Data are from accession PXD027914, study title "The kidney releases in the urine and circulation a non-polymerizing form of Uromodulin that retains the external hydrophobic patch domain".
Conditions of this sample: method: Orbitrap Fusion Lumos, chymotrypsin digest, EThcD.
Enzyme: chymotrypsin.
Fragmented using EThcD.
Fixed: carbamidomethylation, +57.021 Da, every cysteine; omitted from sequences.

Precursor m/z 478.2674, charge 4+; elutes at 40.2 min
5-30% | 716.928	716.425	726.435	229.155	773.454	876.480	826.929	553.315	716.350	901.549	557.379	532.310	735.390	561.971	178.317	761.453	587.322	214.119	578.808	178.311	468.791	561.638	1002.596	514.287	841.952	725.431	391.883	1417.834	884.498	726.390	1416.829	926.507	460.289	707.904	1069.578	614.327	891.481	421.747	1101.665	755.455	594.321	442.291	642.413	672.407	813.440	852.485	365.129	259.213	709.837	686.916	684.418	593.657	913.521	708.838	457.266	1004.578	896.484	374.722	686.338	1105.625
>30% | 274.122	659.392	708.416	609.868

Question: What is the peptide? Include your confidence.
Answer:
1) IKNSRPEANEALERGLL (99%)

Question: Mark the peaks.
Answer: 442.291 -> z4, 684.418 -> z6, 755.455 -> z7, 884.498 -> z8, 1069.578 -> z10, 726.390 -> z13^2+, 826.929 -> z15^2+, 594.321 -> z16^3+, 593.657 -> b16^3+, 259.213 -> c2, 460.289 -> c4, 421.747 -> c7^2+, 913.521 -> c8, 457.266 -> c8^2+, 514.287 -> c9^2+, 578.808 -> c10^2+, 614.327 -> c11^2+, 735.390 -> c13^2+, 813.440 -> c14^2+, 841.952 -> c15^2+, 561.638 -> c15^3+, 561.971 -> c15^3+ iso1

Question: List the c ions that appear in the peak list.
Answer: c2, c4, c7, c8, c9, c10, c11, c13, c14 and c15.

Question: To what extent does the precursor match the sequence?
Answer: The m/z should be 478.2668 in theory, so the error is +1.2 ppm.

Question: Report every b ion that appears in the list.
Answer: b16.